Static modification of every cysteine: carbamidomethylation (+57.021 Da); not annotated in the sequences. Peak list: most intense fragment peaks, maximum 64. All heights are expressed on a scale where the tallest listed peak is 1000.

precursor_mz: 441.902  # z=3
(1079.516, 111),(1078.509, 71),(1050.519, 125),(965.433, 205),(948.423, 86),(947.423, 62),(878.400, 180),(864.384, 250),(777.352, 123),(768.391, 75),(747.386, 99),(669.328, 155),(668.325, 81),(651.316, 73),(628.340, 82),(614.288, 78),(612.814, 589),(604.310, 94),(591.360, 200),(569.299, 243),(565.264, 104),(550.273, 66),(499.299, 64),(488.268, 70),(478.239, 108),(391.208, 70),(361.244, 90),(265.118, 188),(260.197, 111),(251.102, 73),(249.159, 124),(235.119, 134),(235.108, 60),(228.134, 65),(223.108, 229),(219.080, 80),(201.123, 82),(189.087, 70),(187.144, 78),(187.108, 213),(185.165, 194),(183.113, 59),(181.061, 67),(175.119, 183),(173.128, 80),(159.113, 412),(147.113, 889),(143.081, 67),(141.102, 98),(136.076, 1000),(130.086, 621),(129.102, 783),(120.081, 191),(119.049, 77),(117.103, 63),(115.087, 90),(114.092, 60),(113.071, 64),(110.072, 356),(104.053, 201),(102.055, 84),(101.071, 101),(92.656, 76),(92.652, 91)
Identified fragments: y1 = 147.113 | y2 = 260.197 | y3 = 361.244 | y7 = 747.386 | y10++ = 569.299 | y11++ = 612.814 | b2 = 187.108 | y1-H2O = 129.102 | y1-NH3 = 130.086 | a2 = 159.113 | YAR internal = 391.208 | SYAR internal = 478.239 | imm(Y) = 136.076
Possible sequences: {"VSYARPSSDTIK": "very high"}
Mods: none; Elemental formula: C57H94N16O20; Theoretical neutral mass: 1322.6830 Da; Backbone bonds with an ion: 6 of 11; Protein: ELAV-like protein (ELAVL1, A0A671VD46); Taxon: Sparus aurata; Order not shown by the fragments: Y3-R5, P6-D9

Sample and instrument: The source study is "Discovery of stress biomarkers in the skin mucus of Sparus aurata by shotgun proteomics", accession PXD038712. The analysed material came from Sparus aurata. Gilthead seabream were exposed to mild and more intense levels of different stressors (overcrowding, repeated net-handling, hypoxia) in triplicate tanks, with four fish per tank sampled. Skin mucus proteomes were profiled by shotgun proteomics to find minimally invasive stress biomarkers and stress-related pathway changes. Sample details: material: skin mucus; treatment: hypoxia. The digest was prepared with trypsin. Data acquired on Q Exactive.